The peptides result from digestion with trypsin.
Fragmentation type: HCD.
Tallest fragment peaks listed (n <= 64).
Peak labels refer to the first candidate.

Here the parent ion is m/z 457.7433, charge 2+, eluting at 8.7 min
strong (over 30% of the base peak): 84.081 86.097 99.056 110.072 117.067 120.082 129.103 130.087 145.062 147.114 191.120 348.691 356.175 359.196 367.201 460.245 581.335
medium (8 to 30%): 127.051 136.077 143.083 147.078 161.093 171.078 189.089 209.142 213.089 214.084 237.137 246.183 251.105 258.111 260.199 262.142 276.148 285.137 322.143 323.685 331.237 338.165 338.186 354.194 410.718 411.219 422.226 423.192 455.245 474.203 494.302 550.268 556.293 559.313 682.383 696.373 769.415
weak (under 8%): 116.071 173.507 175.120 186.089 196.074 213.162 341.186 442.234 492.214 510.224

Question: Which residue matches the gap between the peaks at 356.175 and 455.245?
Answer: With a residue mass of 99.068, valine (V) matches the gap of 99.070.

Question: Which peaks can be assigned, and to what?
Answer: 147.114 y(1), 262.142 y(2), 359.196 y(3), 460.245 y(4), 559.313 y(5), 696.373 y(6), 348.691 y(6)^2, 422.226 y(7)^2, 356.175 b(3), 455.245 b(4), 556.293 b(5), 129.103 y(1)-H2O, 130.087 y(1)-NH3, 341.186 y(3)-H2O, 442.234 y(4)-H2O, 338.165 b(3)-H2O, 191.120 a(2), 209.142 int HV-CO, 213.089 int PD, 237.137 int HV, 285.137 int FH, 338.186 int HVT, 84.081 Imm-K-NH3, 110.072 Imm-H, 120.082 Imm-F

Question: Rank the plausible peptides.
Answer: AFHVTPDK
Confidence: 0.99

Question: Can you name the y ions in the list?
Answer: y1, y2, y3, y4, y5, y6 and y7.